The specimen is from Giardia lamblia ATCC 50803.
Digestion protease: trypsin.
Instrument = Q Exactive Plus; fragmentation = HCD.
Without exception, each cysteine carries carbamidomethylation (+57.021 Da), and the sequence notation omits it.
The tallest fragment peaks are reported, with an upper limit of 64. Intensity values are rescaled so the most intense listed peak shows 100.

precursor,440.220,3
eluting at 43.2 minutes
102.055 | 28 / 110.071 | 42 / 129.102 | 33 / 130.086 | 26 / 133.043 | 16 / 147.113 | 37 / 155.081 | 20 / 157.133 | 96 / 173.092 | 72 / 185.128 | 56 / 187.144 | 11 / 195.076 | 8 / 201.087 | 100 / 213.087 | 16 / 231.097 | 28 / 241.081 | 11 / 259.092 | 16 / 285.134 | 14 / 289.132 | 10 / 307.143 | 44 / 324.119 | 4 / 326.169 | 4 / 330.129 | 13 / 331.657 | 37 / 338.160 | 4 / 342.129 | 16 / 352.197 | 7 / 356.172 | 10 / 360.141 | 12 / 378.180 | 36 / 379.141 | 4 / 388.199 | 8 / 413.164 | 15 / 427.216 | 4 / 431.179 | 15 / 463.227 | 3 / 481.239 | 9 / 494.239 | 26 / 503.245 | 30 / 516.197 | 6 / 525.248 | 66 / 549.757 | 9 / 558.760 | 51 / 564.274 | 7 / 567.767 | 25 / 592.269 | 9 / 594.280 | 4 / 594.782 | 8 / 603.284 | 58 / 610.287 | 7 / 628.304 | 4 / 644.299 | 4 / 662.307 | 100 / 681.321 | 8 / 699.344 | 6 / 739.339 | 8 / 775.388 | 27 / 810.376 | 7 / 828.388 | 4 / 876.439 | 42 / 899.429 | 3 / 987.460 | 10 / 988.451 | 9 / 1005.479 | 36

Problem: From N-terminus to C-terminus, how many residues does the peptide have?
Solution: Number of residues: 11.

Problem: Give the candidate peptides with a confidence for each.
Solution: IAEETIHFACK, probability 0.99

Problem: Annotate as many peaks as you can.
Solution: int AE at 201.087, y5 at 662.307, a2 at 157.133, int AE-CO at 173.092, y4 at 525.248, y10^2 at 603.284, b2 at 185.128, y9-H2O^2 at 558.760, y2 at 307.143, immonium H at 110.071, y7 at 876.439, y1 at 147.113, y5^2 at 331.657, y8 at 1005.479, y3 at 378.180, y1-H2O at 129.102, y8^2 at 503.245, immonium E at 102.055, int ET at 231.097, y6 at 775.388, y8-H2O^2 at 494.239, y1-NH3 at 130.086, y9^2 at 567.767, int EE at 259.092, int ET-H2O at 213.087, immonium C(cam) at 133.043, int EET-H2O at 342.129, int AEET at 431.179, int HF at 285.134, int AEE at 330.129, int EET at 360.141, int EE-H2O at 241.081, int HFA at 356.172, y2-H2O at 289.132, y8-NH3 at 988.451, int ETIH at 481.239, y6^2 at 388.199, int TIH at 352.197, int FAC at 379.141, y10-H2O^2 at 594.280

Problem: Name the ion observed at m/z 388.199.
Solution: That's y6^2 at m/z 388.199, in other words the last 6 residues (IHFACK), charge 2+.

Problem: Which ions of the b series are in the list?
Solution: b2.

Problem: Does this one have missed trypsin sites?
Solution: No missed sites.

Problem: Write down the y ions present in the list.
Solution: y1, y2, y3, y4, y5, y6, y7, y8, y9 and y10.